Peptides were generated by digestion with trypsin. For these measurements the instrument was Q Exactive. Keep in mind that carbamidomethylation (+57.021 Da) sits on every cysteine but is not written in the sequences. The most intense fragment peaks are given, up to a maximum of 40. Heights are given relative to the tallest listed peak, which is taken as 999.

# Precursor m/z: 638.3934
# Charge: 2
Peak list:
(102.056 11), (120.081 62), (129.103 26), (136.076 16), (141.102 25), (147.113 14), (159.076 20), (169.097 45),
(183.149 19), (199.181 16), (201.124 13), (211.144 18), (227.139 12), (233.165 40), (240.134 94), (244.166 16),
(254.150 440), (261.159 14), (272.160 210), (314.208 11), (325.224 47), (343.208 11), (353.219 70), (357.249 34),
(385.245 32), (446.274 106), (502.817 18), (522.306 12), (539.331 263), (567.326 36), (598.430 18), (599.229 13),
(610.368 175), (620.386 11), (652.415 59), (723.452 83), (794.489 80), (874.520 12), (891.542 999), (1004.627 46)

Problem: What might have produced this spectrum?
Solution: ASILPAALPVAPR
Estimated confidence: 99%
Other candidates: -

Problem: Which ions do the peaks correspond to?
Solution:
141.102	int. PA-CO
159.076	b2
169.097	int. PA
183.149	int. LP-CO
201.124	int. SI
211.144	int. LP
240.134	int. PAA
244.166	a3
254.150	b3-H2O
272.160	b3
314.208	int. SIL
343.208	y3
353.219	int. LPAA
357.249	a4
385.245	b4
446.274	y9²⁺
502.817	y10²⁺
522.306	y5-NH3
539.331	y5
652.415	y6
723.452	y7
794.489	y8
874.520	y9-NH3
891.542	y9

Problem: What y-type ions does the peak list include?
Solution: y3, y5, y6, y7, y8, y9 and y10.

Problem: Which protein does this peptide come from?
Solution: LD24714p (Prp40, Q9VQK5), residues 162 to 174.

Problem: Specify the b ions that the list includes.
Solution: b2, b3 and b4.